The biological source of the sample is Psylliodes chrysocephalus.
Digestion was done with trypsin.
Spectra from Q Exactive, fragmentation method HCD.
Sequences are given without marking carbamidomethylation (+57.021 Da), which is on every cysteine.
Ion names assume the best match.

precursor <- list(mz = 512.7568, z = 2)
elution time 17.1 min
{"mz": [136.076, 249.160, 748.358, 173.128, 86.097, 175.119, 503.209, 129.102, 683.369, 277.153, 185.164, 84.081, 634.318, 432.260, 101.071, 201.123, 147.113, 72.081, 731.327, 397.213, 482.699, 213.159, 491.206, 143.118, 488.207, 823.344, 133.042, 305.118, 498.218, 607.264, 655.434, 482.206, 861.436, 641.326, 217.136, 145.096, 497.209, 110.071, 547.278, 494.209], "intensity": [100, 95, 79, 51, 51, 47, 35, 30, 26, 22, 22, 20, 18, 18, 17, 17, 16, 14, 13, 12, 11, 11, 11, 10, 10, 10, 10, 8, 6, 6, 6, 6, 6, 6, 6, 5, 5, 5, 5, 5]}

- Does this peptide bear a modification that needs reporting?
  None.

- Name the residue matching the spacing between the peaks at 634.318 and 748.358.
  Here the gap is 114.040, a match for asparagine (N) with its residue mass of 114.043.

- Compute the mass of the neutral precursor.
  1023.499 Da, from (m/z − 1.00728) × 2.

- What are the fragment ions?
  175.119	y1
432.260	y4
547.278	y5
634.318	y6
748.358	y7
861.436	y8
277.153	b2
731.327	y7-NH3
249.160	a2
72.081	immonium V
86.097	immonium L/I
136.076	immonium Y

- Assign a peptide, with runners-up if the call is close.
  YLNSDSAVR [99%]

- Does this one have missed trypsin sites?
  No missed cleavages.